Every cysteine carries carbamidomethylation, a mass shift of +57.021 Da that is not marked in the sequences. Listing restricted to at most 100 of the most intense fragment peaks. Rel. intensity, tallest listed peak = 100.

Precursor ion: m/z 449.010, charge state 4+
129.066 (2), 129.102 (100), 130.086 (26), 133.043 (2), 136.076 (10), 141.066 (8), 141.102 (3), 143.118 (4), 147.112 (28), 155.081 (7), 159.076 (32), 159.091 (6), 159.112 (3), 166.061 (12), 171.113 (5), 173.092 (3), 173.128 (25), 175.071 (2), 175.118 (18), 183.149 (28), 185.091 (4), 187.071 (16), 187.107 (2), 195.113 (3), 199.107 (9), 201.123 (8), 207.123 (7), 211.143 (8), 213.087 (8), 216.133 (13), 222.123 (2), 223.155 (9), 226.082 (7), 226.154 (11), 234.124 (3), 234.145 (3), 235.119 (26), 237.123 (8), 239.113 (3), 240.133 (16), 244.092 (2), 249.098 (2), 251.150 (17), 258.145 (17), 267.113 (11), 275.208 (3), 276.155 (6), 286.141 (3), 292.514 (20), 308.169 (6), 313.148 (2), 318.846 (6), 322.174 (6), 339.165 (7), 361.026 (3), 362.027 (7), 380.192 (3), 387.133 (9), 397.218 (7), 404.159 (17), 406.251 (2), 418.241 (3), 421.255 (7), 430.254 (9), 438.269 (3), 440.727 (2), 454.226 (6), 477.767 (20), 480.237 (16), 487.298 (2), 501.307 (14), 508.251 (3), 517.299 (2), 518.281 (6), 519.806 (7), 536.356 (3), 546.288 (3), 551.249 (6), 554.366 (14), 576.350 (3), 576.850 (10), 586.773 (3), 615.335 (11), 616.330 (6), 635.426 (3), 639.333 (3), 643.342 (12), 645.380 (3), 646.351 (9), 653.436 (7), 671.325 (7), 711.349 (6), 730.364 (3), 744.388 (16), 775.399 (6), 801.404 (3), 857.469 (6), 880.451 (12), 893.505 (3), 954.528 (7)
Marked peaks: 147.11 is y1 +K, 276.16 is y2 +E, 501.31 is y4 +PK, 615.34 is y5 +N, 744.39 is y6 +E, 857.47 is y7 +L, 954.53 is y8 +P, 477.77 is y8 2+, 318.85 is y8 3+, 187.07 is b2 +DA, 286.14 is b3 +V, 129.10 is y1-H2O, 130.09 is y1-NH3, 159.08 is a2, 258.15 is a3, 454.23 is int. PLEN
Plausible peptides:
- DAVSKKPIPLENPKEK - 99%
Chemical formula: C80H137N21O25 | Protein match: Nucleolar complex protein 3 homolog (NOC3L, Q8WTT2) | Position in protein: 55-70 | Species: Homo sapiens | Residues the ladder does not order: D1-A2, S4-I8, P13-K14

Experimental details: The sample was prepared from Homo sapiens. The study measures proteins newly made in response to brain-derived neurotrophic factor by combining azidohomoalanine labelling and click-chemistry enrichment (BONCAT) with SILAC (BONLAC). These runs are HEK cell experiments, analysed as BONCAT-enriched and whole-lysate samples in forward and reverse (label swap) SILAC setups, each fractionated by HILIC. HEK cells SILAC-labelled and pulsed with azidohomoalanine; newly synthesized proteins enriched by click chemistry (BONCAT) or whole lysate used; tryptic peptides fractionated by HILIC; LC-MS/MS on Q Exactive. The sample: material: cultured cells; fraction: HILIC fraction 13. Digestion protease: trypsin. Ions fragmented via HCD.